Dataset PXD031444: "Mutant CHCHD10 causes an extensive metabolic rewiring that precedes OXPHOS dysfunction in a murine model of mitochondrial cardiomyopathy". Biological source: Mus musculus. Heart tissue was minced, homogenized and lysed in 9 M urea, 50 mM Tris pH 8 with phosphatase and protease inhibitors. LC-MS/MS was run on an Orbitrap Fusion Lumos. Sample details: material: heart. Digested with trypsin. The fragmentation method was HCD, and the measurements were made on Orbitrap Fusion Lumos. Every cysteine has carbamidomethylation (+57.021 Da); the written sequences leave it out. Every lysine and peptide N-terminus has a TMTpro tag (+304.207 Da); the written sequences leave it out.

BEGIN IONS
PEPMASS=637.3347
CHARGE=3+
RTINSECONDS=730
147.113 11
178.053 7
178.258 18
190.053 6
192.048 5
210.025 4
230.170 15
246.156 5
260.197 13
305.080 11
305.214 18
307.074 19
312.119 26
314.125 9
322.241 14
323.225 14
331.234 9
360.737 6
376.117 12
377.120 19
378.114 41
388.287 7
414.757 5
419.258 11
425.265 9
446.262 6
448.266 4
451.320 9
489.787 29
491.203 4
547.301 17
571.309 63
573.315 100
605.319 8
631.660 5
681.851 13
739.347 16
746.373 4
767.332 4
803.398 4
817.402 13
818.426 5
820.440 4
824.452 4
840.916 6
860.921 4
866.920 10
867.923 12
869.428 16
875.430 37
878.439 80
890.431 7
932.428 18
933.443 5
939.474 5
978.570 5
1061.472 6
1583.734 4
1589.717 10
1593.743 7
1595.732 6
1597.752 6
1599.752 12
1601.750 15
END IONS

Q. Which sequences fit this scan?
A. NEGPDDEQNRK
How sure: confident
Other contenders: none found

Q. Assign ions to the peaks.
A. 305.214 tag ion, 419.258 b(1), 425.265 y(4)++, 451.320 y(1), 489.787 y(5)++, 547.301 y(6)++, 605.319 b(3), 631.660 p-NH3+++, 681.851 y(9)++, 746.373 y(10)++, 817.402 b(5), 932.428 b(6), 978.570 y(5), 1061.472 b(7)